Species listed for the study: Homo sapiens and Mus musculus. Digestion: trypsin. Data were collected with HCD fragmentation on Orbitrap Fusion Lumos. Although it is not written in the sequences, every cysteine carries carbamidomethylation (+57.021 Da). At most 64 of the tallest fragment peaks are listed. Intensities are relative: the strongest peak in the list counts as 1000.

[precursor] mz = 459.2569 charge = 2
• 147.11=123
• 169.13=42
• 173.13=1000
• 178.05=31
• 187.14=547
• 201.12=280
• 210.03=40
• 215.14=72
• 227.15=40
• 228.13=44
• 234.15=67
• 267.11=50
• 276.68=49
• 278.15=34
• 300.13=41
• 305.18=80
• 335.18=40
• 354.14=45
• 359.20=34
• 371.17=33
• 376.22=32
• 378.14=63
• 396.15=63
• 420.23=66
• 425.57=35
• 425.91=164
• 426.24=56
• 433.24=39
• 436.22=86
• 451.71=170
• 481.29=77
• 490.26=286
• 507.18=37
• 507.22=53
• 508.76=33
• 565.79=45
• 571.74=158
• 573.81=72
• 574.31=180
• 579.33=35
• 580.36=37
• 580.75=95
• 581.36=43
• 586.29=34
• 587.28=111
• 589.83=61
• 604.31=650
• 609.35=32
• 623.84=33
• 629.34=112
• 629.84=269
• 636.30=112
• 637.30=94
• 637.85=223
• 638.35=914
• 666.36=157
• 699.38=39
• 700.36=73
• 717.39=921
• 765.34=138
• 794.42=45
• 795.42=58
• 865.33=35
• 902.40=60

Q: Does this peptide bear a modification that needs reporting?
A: No modification to report.

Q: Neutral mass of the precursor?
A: From (m/z − 1.00728) × 2 we get 916.499 Da.

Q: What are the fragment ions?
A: 147.11 (y1), 234.15 (y2), 305.18 (y3), 376.22 (y4), 433.24 (y5), 490.26 (y6), 604.31 (y7), 717.39 (y8), 359.20 (y8++), 201.12 (b2), 586.29 (y7-H2O), 587.28 (y7-NH3), 699.38 (y8-H2O), 700.36 (y8-NH3), 666.36 (b8-H2O), 173.13 (a2), 228.13 (internal IN), 300.13 (internal NGGA)

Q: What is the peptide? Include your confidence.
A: SIINGGAASK [99%]
Probable co-eluting peptide: TLEEHEAETGMK/3 at m/z 458.88, with 215.14 (b2), 278.15 (y2), 335.18 (y3), 436.22 (y4), 636.30 (y6), 765.34 (y7), 902.40 (y8)